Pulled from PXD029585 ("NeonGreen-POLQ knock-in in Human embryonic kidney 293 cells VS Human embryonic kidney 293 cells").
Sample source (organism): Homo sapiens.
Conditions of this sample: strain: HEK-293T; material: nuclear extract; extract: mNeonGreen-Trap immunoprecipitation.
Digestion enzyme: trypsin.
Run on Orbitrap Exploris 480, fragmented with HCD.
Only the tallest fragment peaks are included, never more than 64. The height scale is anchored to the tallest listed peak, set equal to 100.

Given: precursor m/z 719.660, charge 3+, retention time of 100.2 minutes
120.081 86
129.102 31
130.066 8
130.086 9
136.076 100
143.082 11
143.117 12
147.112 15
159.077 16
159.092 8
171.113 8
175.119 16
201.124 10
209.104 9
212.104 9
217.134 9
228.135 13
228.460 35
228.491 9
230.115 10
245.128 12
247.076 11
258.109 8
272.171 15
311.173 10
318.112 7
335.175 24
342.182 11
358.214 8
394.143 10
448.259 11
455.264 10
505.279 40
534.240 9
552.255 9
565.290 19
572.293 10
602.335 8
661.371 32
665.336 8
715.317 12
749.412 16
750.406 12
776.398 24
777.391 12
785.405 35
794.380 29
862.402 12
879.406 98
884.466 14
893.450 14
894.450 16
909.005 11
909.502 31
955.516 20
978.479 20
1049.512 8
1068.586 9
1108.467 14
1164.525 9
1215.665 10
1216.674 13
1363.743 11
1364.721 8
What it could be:
  AASVQEEFMDAVCDGVGLGMK: 0.99
Modifications: none | Chemical formula: C90H145N23O32S3 | Bond coverage: 14 of 20 | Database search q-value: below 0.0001 | From protein: Kinesin-like protein KIF14 (KIF14, Q15058) | Taxon: Homo sapiens | Observed mass: 2155.958 Da
Matched peaks: 120.081 = imm F | 129.102 = y1-H2O | 130.086 = y1-NH3 | 143.082 = b2 | 147.112 = y1 | 212.104 = b3-H2O | 228.135 = int. GLG | 230.115 = b3 | 311.173 = b4-H2O | 318.112 = int. MDA | 335.175 = y3 | 394.143 = int. FMD | 448.259 = y4 | 505.279 = y5 | 661.371 = y7 | 715.317 = b7 | 776.398 = y8 | 862.402 = b8 | 879.406 = y9 | 978.479 = y10 | 1049.512 = y11 | 1108.467 = b10 | 1164.525 = y12
Further peaks fit a co-eluting peptide: AHQNTLEVYPPFLFFLAVGGVYHPR/4 at m/z 718.88, with 175.119 = y1 | 209.104 = b2 | 272.171 = y2 | 552.255 = b5 | 572.293 = y4 | 665.336 = b6 | 785.405 = y7 | 794.380 = b7 | 893.450 = b8 | 955.516 = y9 | 1215.665 = y11